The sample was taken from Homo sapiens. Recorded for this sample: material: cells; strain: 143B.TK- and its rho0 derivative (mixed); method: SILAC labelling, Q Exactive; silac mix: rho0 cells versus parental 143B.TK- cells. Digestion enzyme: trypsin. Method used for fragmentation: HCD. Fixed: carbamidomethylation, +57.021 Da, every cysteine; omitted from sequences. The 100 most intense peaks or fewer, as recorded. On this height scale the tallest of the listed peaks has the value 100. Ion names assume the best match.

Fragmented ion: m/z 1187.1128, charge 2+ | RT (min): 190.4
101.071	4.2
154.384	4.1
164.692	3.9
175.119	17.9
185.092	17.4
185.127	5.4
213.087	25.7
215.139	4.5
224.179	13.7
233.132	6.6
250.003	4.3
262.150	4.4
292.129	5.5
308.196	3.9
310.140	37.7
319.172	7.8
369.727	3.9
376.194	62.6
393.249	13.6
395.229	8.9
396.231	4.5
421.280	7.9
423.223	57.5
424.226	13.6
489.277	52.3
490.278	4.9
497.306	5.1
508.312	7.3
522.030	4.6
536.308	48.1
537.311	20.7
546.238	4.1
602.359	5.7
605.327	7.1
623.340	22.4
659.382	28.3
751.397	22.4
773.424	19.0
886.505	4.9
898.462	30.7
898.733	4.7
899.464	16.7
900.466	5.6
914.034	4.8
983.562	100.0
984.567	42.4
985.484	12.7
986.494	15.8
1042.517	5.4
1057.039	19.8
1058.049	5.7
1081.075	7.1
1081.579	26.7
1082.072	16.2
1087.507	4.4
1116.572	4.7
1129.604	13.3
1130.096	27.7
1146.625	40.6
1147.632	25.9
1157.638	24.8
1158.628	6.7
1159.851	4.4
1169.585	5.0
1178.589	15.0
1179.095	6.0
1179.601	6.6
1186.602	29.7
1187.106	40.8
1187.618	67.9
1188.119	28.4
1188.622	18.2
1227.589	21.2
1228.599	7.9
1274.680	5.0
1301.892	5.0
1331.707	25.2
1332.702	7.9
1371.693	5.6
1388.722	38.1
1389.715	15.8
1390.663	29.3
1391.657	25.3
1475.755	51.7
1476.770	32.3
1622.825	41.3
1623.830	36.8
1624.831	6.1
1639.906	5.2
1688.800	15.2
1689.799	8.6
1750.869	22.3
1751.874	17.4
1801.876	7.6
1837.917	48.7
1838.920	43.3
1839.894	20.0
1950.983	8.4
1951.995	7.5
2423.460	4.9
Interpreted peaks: 175.119 is y1, 262.150 is y2, 319.172 is y3, 376.194 is y4, 489.277 is y5, 602.359 is y6, 659.382 is y7, 773.424 is y8, 886.505 is y9, 983.562 is y10, 1146.625 is y11, 1274.680 is y12, 1331.707 is y13, 1388.722 is y14, 1475.755 is y15, 1622.825 is y16, 1750.869 is y17, 1837.917 is y18, 1950.983 is y19, 1081.075 is y21²⁺, 1129.604 is y22²⁺, 213.087 is b2, 310.140 is b3, 423.223 is b4, 536.308 is b5, 623.340 is b6, 751.397 is b7, 898.462 is b8, 1042.517 is b10, 1227.589 is b12, 1390.663 is b13, 1371.693 is y14-NH3, 292.129 is b3-H2O, 605.327 is b6-H2O, 185.092 is a2, 395.229 is a4, 508.312 is a5, 1178.589 is prec-NH3²⁺, 1187.106 is prec²⁺, 308.196 is internal PPL, 421.280 is internal PPLL, 101.071 is imm Q, 396.231 is a4 iso1, 424.226 is b4 iso1, 490.278 is y5 iso1, 537.311 is b5 iso1, 899.464 is b8 iso1, 900.466 is b8 iso2, 984.567 is y10 iso1, 1130.096 is y22²⁺ iso1, 1147.632 is y11 iso1, 1179.095 is prec-NH3²⁺ iso1, 1179.601 is prec-NH3²⁺ iso2, 1187.618 is prec²⁺ iso1, 1188.119 is prec²⁺ iso2, 1188.622 is prec²⁺ iso3, 1228.599 is b12 iso1, 1332.702 is y13 iso1, 1389.715 is y14 iso1, 1391.657 is b13 iso1, 1476.770 is y15 iso1, 1623.830 is y16 iso1, 1624.831 is y16 iso2, 1751.874 is y17 iso1, 1838.920 is y18 iso1, 1951.995 is y19 iso1
Top candidate: DPPLLSQFSGGQYPLNGILGGSR
Confidence in the match: 0.99
Modifications: none
Monoisotopic mass: 2372.2125 Da
Mass error: -0.6 ppm
Intensity explained: 82%
Bond coverage: 22 of 22
Source protein: Bromodomain adjacent to zinc finger domain protein 2A (BAZ2A, Q9UIF9)
Residues: 109-131
Species: Homo sapiens
Stretches of unproven order: none